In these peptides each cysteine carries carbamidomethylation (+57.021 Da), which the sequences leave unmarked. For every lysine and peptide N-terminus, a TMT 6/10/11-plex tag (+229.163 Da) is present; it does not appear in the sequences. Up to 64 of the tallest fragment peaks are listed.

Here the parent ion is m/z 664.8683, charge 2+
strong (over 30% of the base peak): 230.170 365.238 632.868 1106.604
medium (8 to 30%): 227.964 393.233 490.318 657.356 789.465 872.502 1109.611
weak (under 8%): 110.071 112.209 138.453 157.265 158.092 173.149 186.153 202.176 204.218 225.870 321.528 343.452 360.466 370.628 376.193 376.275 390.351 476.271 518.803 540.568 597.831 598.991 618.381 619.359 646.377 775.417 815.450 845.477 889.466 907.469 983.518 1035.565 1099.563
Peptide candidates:
* YM(+15.99)GLENK (confidence 98%)
PTMs: oxidation on M2
Theoretical neutral mass: 1327.7212 Da
Share of listed intensity explained: 62%
Bonds covered: 5 of 6
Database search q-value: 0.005
Assigned peaks: {"whole tag": 230.170, "a1": 365.238, "y1": 376.275, "b1": 393.233, "b2-CH4SO": 476.271, "y2": 490.318, "y3": 619.359, "parent-CH4SO^2": 632.868, "b4-CH4SO": 646.377, "b5-CH4SO": 775.417, "y5": 789.465, "y6-CH4SO": 872.502, "b6-CH4SO": 889.466}

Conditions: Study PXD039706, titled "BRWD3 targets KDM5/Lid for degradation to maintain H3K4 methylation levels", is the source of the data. Origin (species): Drosophila melanogaster. The sample: material: embryos; time: 18-24 h after egg laying; extract: anti-HA immunoprecipitation; mixed conditions: BRWD3-HA IP and Oregon-R control IP, 3 replicates each. The protease here was trypsin. Setup: Orbitrap Fusion, HCD.